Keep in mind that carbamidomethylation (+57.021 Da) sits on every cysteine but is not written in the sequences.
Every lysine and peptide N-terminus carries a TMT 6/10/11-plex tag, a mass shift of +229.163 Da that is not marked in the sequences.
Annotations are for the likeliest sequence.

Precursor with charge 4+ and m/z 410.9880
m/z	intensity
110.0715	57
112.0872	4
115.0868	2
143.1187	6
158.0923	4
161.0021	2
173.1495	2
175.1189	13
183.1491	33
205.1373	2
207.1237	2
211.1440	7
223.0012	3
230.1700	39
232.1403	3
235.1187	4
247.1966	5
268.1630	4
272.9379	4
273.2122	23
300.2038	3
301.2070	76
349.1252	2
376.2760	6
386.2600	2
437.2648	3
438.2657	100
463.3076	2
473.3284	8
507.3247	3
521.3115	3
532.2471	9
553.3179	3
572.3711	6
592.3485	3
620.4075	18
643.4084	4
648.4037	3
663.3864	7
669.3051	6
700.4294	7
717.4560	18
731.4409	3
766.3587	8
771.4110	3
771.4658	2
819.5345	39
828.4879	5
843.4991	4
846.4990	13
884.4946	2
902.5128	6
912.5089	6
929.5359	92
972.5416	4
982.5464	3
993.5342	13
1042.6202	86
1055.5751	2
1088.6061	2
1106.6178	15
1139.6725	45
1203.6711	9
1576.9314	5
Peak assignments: 175.1189 (y1), 717.4560 (y4), 846.4990 (y5), 993.5342 (y6), 1106.6178 (y7), 1203.6711 (y8), 301.2070 (b1), 438.2657 (b2), 268.1630 (b3^2+), 648.4037 (b4), 158.0923 (y1-17), 572.3711 (y3-17), 700.4294 (y4-17), 828.4879 (y5-18), 929.5359 (y6-64), 1042.6202 (y7-64), 1088.6061 (y7-18), 1139.6725 (y8-64), 731.4409 (b5-64), 273.2122 (a1), 507.3247 (a3), 620.4075 (a4), 183.1491 (int PL-28), 207.1237 (int HP-28), 211.1440 (int PL), 235.1187 (int HP), 110.0715 (imm. H), 112.0872 (imm. R-17), 230.1700 (tag ion)
ID: AHPLM(ox)EQGKR
Match probability: 99%
Mods: oxidation on M5
Chemical formula: C65[13C]8H123N19[15N]2O19S
Monoisotopic mass: 1639.9234 Da
Mass error: -0.3 ppm
Matched intensity: 80%
Bonds covered: 7 of 9
Protein: Nucleotide-binding protein SAV0765 (SAV0765, P67108)
Residues: 116-125
Species: Staphylococcus aureus
Neutral mass: 1639.923 Da
Stretches of unproven order: Q7-K9

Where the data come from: Taxon: Staphylococcus aureus. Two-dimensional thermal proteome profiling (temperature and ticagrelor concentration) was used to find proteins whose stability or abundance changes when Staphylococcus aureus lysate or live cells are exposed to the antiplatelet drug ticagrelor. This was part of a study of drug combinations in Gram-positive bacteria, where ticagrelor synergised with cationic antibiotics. Cells or lysate treated with ticagrelor doses, heated across a temperature range; soluble protein collected, processed by modified SP3, trypsin-digested, TMT-labelled, analysed by shotgun LC-MS/MS on a Q Exactive Orbitrap. Conditions of this sample: tmt mix: ticagrelor doses and temperatures (2D thermal proteome profiling). The digestion used trypsin. Spectrometer: Q Exactive.